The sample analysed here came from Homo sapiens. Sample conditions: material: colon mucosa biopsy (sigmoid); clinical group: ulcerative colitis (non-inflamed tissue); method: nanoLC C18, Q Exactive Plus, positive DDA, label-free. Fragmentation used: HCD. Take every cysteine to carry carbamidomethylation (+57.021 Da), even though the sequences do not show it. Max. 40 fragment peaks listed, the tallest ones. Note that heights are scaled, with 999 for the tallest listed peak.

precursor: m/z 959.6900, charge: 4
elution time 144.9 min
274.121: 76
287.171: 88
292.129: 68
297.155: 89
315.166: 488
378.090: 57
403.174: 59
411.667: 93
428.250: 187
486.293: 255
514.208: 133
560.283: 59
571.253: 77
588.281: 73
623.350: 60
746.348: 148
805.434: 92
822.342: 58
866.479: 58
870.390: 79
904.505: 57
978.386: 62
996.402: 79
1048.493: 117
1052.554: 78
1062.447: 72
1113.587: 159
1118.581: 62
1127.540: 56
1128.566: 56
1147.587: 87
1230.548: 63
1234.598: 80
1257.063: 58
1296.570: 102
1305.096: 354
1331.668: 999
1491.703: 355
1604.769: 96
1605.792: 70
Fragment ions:
y4 486.29
y5 +H 623.35
y8 +TAA 866.48
y10 +TC 1127.54
y18^2 1048.49
y23^2 1305.10
y23^3 870.39
b2 +LC 274.12
b22^2 1230.55
y23-NH3^2 1296.57
b7-H2O 822.34
b9-H2O 996.40
int(AQP) 297.16
int(CGC) 378.09
int(PGCAQ) 514.21
Sequences that fit: {"LCGCYSVSSVLPGCAQPWNHGETFTCTAAHPELK with an M+1 precursor": 0.60}